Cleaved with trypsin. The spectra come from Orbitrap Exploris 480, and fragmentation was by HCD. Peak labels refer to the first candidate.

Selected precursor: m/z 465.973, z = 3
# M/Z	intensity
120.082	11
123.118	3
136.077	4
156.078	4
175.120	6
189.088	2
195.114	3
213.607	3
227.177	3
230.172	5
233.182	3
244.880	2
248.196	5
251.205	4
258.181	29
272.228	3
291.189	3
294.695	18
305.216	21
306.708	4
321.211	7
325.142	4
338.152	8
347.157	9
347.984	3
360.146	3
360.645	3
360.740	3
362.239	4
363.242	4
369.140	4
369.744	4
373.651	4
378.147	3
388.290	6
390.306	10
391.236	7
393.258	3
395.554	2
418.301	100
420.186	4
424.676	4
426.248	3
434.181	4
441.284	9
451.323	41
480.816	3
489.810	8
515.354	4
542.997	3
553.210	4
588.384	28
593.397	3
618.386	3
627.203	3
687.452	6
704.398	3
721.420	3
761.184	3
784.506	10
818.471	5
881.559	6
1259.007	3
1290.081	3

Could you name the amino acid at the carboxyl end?
K, lysine.

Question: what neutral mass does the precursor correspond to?
1394.897 Da, i.e. (m/z − 1.00728) × 3.

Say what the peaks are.
195.114 internal PP, 294.695 y2²⁺, 305.216 intact tag, 390.306 a1, 391.236 internal PPPV, 418.301 b1, 441.284 y5²⁺, 451.323 y1, 489.810 y6²⁺, 515.354 b2, 588.384 y2, 687.452 y3, 784.506 y4, 881.559 y5

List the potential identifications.
1. (tmtpro)-LPPPVHK(tmtpro) | very high, 99%

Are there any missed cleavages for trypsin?
It has none.

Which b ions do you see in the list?
b1 and b2.

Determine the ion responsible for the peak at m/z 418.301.
Assignment for m/z 418.301: b1, i.e. the first residue (L), charge 1+.